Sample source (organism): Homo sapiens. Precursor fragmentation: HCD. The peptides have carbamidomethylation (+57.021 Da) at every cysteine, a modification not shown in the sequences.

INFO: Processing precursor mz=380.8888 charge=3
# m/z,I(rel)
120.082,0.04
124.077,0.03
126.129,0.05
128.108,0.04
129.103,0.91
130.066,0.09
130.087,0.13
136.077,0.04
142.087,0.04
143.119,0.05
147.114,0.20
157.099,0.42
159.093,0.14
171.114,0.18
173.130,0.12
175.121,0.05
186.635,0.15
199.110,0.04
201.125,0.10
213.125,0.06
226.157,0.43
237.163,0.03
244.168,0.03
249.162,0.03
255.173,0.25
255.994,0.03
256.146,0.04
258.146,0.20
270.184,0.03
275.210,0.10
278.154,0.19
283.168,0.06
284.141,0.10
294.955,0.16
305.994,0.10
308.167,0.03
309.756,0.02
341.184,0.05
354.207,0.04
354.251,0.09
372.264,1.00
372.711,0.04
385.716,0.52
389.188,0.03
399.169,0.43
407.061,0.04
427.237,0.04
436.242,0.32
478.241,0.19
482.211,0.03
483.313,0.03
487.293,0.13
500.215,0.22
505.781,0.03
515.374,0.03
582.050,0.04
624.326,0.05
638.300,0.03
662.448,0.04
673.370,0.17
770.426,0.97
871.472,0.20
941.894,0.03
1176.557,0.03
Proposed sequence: IGVTPWDPKK (prob. 99%)
Modifications: none
Chemical formula: C54H85N13O14
Monoisotopic mass: 1139.6339 Da
Error: +9.3 ppm
From protein: G protein-activated inward rectifier potassium channel 4 (KCNJ5, P48544)
Location: 15-24
Observed mass: 1139.645 Da
Stretches of unproven order: I1-G2
Peak annotations: [(129.103, "y1-H2O"), (130.087, "y1-NH3"), (143.119, "a2"), (147.114, "y1"), (157.099, "internal-GV"), (159.093, "imm. W"), (171.114, "b2"), (173.130, "internal-VT-CO"), (186.635, "y3 2+"), (199.110, "internal-TP"), (201.125, "internal-VT"), (226.157, "internal-PK"), (256.146, "internal-PW-CO"), (258.146, "internal-GVT"), (270.184, "b3"), (275.210, "y2"), (284.141, "internal-PW"), (341.184, "internal-DPK"), (354.251, "y3-H2O"), (372.264, "y3"), (385.716, "y6 2+"), (399.169, "internal-PWD"), (427.237, "y7-H2O 2+"), (436.242, "y7 2+"), (487.293, "y4"), (500.215, "internal-TPWD"), (673.370, "y5"), (770.426, "y6"), (871.472, "y7")]